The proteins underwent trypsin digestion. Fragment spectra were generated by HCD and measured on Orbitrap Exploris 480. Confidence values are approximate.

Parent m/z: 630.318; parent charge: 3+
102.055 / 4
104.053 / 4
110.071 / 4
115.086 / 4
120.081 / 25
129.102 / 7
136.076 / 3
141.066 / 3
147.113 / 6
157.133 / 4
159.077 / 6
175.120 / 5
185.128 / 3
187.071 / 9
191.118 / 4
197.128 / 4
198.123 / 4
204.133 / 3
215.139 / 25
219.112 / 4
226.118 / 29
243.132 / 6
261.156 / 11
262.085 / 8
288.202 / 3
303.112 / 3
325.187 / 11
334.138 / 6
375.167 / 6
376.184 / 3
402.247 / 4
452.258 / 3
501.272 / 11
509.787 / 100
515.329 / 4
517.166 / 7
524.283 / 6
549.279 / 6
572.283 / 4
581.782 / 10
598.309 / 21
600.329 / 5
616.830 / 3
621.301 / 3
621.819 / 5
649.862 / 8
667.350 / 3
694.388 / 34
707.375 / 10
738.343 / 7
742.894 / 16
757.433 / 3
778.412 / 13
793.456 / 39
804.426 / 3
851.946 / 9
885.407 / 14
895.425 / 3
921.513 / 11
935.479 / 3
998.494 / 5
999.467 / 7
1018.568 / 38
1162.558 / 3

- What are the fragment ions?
  102.06 [imm E] | 120.08 [imm F] | 159.08 [a(2)] | 175.12 [y(1)] | 187.07 [b(2)] | 288.20 [y(2)] | 334.14 [b(3)] | 402.25 [y(4)] | 515.33 [y(5)] | 600.33 [y(12)^2] | 649.86 [y(13)^2] | 707.38 [y(14)^2] | 742.89 [y(15)^2] | 778.41 [y(16)^2] | 851.95 [y(17)^2]

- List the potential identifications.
  GEFAADVGDRADAVIGGLR (prob. 99%)
Likely interfering peptide: EIPQVGLTTFR (2+), giving 243.13 [b(2)] | 524.28 [y(4)] | 694.39 [y(6)] | 793.46 [y(7)] | 921.51 [y(8)] | 1018.57 [y(9)]